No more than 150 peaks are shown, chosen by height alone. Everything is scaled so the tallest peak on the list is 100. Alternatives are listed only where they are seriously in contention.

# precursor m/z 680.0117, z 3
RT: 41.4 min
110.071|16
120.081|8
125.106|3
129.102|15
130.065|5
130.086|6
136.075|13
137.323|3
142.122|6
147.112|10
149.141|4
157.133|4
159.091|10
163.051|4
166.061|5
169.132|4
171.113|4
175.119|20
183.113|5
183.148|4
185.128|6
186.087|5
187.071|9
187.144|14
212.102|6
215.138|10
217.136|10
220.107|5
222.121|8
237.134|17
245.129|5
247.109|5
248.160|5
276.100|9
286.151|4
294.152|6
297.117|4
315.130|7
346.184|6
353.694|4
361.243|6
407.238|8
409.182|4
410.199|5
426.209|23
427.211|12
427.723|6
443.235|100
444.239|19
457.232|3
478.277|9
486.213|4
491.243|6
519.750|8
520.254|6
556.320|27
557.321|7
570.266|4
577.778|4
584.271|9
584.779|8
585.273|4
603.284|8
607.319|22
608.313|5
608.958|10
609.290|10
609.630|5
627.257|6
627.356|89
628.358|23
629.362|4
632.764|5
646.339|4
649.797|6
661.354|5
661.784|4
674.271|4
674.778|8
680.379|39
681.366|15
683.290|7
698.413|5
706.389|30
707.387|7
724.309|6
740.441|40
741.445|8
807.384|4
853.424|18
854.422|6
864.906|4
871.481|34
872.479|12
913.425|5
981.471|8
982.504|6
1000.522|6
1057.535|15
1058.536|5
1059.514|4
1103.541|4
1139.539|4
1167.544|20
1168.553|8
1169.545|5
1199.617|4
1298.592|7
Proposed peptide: VHGLAEVM(+15.99)QGEMIALPGNR (confidence 0.99)
Molecular formula: C86H144N26O27S2; Calculated mass: 2037.0136 Da; Mass error: -0.1 ppm; Cleavages seen: 16 of 18; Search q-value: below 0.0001; Observed mass: 2037.013 Da; Order not shown by the fragments: V1-H2, G17-N18
Fragment annotation: 443.24 = y4; 627.36 = y6; 740.44 = y7; 871.48 = y8; 706.39 = b7; 556.32 = y5; 426.21 = y4-NH3; 628.36 = y6 13C; 607.32 = b6; 175.12 = y1; 1167.54 = b11; 444.24 = y4 13C; 853.42 = b8; 237.13 = b2; 110.07 = immonium H; 1057.54 = y10; 872.48 = y8 13C; 427.21 = y4-NH3 13C; 217.14 = int MI-CO; 584.27 = b11++; 276.10 = int M(+15.99)Q; 187.07 = int GE; 478.28 = b5; 741.45 = y7 13C; 1168.55 = b11 13C; 222.12 = y4++; 519.75 = b10++; 407.24 = b4; 981.47 = b9; 315.13 = int QGE; 557.32 = y5 13C; 707.39 = b7 13C; 1298.59 = b12; 854.42 = b8 13C; 294.15 = b3; 491.24 = b9++; 520.25 = b10++ 13C; 649.80 = b12++; 185.13 = int LA; 346.18 = y3; 982.50 = y9-H2O; 1000.52 = y9; 427.72 = y8-NH3++; 186.09 = int QG; 1058.54 = y10 13C; 245.13 = int MI; 247.11 = int VM(+15.99); 629.36 = y6 13C2; 171.11 = int GL; 353.69 = b7++; 807.38 = y15-H2O++; 1103.54 = b11-CH4SO; 297.12 = int QGE-H2O; 157.13 = int LA-CO

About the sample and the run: The digestion used trypsin. Spectra were acquired by HCD fragmentation; the instrument was Q Exactive.